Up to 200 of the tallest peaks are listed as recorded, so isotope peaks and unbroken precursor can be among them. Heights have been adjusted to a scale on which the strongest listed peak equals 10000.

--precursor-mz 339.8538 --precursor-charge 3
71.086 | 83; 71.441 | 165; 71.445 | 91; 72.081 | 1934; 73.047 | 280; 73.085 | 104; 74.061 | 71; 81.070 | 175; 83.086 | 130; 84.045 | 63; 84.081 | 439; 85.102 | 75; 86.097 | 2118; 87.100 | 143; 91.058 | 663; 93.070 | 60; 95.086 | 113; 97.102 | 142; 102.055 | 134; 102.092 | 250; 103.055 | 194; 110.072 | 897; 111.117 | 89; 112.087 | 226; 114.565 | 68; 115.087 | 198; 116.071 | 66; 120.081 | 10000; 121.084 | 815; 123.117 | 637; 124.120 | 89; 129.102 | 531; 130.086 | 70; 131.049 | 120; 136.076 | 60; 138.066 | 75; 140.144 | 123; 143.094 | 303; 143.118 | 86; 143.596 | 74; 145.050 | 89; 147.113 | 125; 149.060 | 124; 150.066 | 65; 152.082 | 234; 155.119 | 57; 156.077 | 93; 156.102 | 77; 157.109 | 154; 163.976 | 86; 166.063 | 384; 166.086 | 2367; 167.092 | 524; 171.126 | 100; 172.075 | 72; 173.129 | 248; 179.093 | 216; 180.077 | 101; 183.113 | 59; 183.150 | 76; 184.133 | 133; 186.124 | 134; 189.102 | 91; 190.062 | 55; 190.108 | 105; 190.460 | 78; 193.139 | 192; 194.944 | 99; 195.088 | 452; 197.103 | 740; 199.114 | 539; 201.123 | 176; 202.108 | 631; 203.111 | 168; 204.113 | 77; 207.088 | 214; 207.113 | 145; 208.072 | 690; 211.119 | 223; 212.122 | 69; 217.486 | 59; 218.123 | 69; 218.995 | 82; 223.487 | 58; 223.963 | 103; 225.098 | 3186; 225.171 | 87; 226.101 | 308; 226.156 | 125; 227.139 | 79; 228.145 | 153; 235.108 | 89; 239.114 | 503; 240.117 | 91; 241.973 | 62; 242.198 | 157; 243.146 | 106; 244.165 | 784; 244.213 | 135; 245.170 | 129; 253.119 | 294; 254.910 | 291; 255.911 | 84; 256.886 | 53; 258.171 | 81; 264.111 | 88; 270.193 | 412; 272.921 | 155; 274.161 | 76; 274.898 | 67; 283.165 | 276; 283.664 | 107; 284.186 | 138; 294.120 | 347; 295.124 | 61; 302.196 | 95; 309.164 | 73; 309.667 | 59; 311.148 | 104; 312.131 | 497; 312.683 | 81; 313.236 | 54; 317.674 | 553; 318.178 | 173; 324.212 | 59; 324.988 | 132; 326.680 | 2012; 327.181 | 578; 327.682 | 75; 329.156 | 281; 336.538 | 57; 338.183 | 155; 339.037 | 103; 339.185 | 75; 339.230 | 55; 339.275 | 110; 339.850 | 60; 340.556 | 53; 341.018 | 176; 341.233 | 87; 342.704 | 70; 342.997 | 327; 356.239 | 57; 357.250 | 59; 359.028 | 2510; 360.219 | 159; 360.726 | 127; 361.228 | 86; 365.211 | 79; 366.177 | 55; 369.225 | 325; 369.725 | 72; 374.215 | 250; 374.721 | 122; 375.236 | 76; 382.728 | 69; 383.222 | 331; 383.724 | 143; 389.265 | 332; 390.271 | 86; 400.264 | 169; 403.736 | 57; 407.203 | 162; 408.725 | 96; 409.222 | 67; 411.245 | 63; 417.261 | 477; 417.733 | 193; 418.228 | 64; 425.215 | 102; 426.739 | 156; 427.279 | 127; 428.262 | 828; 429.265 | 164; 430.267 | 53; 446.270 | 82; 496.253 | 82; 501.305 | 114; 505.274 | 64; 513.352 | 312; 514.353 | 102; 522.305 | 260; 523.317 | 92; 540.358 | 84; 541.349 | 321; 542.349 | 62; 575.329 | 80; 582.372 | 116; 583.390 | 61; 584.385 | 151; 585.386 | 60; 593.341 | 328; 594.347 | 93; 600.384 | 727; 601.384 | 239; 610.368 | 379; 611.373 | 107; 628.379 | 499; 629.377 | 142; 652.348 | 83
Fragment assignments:
m/z 86.10: immonium L/I
m/z 87.10: immonium L/I iso1
m/z 110.07: immonium H
m/z 112.09: immonium R-17
m/z 120.08: immonium F
m/z 121.08: immonium F iso1
m/z 166.09: y(1)
m/z 167.09: y(1) iso1
m/z 173.13: int SI-28
m/z 183.11: int SI-18
m/z 197.10: a(2)
m/z 201.12: int SI
m/z 207.09: b(2)-18
m/z 225.10: b(2)
m/z 226.10: b(2) iso1
m/z 228.15: int AR
m/z 235.11: y(2)-18
m/z 242.20: int RI-28
m/z 253.12: y(2)
m/z 270.19: int RI
m/z 294.12: b(3)-18
m/z 295.12: b(3)-18 iso1
m/z 312.13: b(3)
m/z 317.67: b(6)-18(2+)
m/z 318.18: b(6)-18(2+) iso1
m/z 326.68: b(6)(2+)
m/z 327.18: b(6)(2+) iso1
m/z 327.68: b(6)(2+) iso2
m/z 338.18: int HSI
m/z 339.19: int HSI iso1
m/z 374.22: b(7)-18(2+)
m/z 383.22: b(7)(2+)
m/z 383.72: b(7)(2+) iso1
m/z 407.20: b(4)-18
m/z 409.22: int HSIA
m/z 417.73: b(8)-18(2+)
m/z 418.23: b(8)-17(2+)
m/z 425.22: b(4)
m/z 426.74: b(8)(2+)
m/z 428.26: int SIAR
m/z 429.27: int SIAR iso1
m/z 430.27: int SIAR iso2
m/z 496.25: b(5)
m/z 505.27: y(4)-17
m/z 522.31: y(4)
m/z 575.33: y(5)-18
m/z 593.34: y(5)
m/z 594.35: y(5) iso1
m/z 652.35: b(6)
Peptide matches:
* SHSIARISF - 99%
Modifications: none
Monoisotopic mass: 1016.5403 Da
Precursor error: -0.7 ppm
Bond coverage: 7 of 8
Species: Homo sapiens
Order taken from the database: S1-H2

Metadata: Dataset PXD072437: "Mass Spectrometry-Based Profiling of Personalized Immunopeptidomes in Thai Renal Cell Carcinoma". The sample was prepared from Homo sapiens. Experimental condition: material: kidney tumour tissue; clinical group: renal cell carcinoma; extract: HLA class I immunopeptides (W6/32 immunoprecipitation); fraction: 3. The peptides were not produced by a protease digestion step. Mass spectrometer: Q Exactive HF.